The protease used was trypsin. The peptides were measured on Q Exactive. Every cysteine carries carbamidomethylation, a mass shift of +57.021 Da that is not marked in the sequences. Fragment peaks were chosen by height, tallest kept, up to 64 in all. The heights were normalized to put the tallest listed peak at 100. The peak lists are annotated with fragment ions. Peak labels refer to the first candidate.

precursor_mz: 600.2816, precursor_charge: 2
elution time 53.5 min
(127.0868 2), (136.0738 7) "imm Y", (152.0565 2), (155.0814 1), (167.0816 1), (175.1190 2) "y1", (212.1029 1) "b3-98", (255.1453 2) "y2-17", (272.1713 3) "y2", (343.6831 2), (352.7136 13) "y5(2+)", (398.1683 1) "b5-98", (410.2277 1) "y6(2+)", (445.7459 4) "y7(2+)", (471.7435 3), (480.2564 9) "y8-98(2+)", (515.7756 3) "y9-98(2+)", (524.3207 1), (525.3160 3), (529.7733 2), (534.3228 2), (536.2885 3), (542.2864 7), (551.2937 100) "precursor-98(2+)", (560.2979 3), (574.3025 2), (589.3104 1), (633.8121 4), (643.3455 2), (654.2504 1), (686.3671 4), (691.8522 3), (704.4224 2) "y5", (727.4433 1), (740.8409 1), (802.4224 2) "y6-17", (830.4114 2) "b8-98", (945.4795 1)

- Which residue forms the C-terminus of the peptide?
  R, that is, arginine.

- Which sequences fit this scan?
  AAS(+79.97)ADYLRPR [99%]